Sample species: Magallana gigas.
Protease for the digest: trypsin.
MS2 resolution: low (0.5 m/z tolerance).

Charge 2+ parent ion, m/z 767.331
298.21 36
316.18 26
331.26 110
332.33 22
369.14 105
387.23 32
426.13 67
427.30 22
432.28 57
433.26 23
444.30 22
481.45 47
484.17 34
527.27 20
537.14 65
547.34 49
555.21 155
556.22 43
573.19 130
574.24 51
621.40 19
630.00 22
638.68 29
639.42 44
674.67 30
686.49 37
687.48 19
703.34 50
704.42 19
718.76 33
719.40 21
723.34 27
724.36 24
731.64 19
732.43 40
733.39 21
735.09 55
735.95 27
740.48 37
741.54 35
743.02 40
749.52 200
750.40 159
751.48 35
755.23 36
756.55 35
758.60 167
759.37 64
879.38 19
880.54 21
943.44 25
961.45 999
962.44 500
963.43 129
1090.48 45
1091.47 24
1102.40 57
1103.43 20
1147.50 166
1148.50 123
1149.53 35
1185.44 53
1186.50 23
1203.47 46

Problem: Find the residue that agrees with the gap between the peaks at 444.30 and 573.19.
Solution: That is a gap of 128.89, so it matches glutamate (E) (residue mass 129.04).

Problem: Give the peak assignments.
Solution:
m/z 331.26: y3
m/z 432.28: y4
m/z 547.34: y5
m/z 961.45: y9
m/z 1090.48: y10
m/z 1147.50: y11
m/z 387.23: b4
m/z 444.30: b5
m/z 573.19: b6
m/z 1102.40: b11
m/z 1203.47: b12
m/z 943.44: y9-H2O
m/z 369.14: b4-H2O
m/z 426.13: b5-H2O
m/z 555.21: b6-H2O
m/z 1185.44: b12-H2O
m/z 758.60: precursor-H2O++
m/z 427.30: b5-H2O iso1
m/z 433.26: y4 iso1
m/z 962.44: y9 iso1
m/z 1091.47: y10 iso1
m/z 1103.43: b11 iso1
m/z 1148.50: y11 iso1
m/z 1186.50: b12-H2O iso1

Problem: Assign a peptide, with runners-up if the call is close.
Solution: EGAEGEPTSEDTPSK (very strong)

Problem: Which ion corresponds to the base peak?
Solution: The peak at m/z 961.45 comes from y9, that is, the last 9 residues (PTSEDTPSK), charge 1+.

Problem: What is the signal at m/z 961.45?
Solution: The ion y9 gives the peak at m/z 961.45; it corresponds to the last 9 residues (PTSEDTPSK), charge 1+.

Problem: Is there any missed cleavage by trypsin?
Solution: No.